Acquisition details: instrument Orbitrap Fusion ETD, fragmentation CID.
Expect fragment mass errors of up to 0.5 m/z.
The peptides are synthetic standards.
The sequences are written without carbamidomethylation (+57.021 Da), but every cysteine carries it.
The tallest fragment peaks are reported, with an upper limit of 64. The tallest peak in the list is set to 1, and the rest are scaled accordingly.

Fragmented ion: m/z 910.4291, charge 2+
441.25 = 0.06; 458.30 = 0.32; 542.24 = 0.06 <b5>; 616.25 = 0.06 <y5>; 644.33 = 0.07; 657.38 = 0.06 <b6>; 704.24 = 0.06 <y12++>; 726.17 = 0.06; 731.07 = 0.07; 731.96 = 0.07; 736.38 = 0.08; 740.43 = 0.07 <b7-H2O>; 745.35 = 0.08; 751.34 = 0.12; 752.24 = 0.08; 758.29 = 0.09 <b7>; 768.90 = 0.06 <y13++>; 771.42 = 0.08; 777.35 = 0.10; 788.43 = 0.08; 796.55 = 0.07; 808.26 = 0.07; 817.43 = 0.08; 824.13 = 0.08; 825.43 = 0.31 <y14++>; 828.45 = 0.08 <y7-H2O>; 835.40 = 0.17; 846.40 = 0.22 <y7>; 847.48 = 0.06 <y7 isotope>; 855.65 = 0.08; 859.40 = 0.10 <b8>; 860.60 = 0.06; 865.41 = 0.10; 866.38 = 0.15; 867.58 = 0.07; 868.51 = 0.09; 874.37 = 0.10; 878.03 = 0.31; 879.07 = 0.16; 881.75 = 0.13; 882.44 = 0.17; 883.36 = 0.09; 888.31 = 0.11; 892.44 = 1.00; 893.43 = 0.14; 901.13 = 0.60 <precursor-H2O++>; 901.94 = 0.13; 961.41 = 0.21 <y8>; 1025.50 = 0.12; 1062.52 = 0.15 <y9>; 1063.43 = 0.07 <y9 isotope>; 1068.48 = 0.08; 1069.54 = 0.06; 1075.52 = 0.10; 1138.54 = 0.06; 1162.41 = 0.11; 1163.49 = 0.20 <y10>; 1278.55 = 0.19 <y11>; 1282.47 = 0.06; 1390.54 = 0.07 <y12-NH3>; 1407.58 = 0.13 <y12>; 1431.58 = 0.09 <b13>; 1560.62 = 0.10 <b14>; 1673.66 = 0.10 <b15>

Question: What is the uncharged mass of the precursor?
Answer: Take the m/z, subtract 1.00728, multiply what remains by 2, and you get 1818.844 Da.

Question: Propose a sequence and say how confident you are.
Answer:
1) AVLEEDTTDDDNLELK, probability 99%